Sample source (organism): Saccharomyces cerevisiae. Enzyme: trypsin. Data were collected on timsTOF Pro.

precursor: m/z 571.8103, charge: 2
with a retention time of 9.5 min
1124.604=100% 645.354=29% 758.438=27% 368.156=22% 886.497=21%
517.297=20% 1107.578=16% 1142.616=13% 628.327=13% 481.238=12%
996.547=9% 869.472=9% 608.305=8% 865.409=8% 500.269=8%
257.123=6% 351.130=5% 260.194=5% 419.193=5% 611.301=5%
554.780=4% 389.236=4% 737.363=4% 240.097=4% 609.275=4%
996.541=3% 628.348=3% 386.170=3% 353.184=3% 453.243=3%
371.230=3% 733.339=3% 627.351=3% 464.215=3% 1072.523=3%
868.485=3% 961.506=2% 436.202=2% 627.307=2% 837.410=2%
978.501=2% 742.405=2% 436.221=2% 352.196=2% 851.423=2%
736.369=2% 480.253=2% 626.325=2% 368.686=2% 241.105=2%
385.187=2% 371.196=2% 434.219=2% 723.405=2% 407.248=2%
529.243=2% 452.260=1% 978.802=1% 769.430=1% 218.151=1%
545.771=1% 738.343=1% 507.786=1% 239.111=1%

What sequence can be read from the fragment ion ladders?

The precursor at m/z 571.8103, charge 2+, has a neutral mass of 1141.606 Da.

y series read C-terminus first; origin at water plus a proton (19.018):
y2 260.194: +241.176 = a mass that would fit K + L/I
y3 389.236: +129.042 = E
y4 517.297: +128.061 = Q
y5 645.354: +128.057 = Q
y6 758.438: +113.084 = L/I
y7 886.497: +128.059 = Q
Remaining mass between the last y ion and MH+: 256.12 = perhaps Q + Q

b ladder from the N-terminus, baseline proton = 1.007:
b2 257.123: +256.116 = perhaps Q + Q
b3 385.187: +128.064 = Q
b5 626.325: +241.138 = a mass that would fit L/I + Q

These singly charged ions give only part of the sequence: [256.116]QLQQE[241.176]. Each L may be isoleucine.

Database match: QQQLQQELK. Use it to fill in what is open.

Gap 256.116 -> QQ (256.117)
Gap 241.176 -> LK (241.179)
Whole peptide: calculated 1141.609 Da, measured 1141.606.

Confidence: 0.99
Peaks accounted for: 645.35 = y5; 758.44 = y6; 368.16 = b3-NH3; 886.50 = y7; 517.30 = y4; 1142.62 = precursor; 628.33 = y5-NH3; 481.24 = b4-NH3; 996.55 = y8-H2O; 869.47 = y7-NH3; 608.31 = b5-H2O; 865.41 = b7-H2O; 500.27 = y4-NH3; 257.12 = b2; 260.19 = y2; 389.24 = y3; 737.36 = b6-NH3; 240.10 = b2-NH3; 371.23 = y3-H2O; 627.35 = y5-H2O; 868.49 = y7-H2O; 978.50 = b8-H2O; 736.37 = b6-H2O; 480.25 = b4-H2O; 626.33 = b5; 385.19 = b3; 507.79 = y8 2+; 239.11 = b2-H2O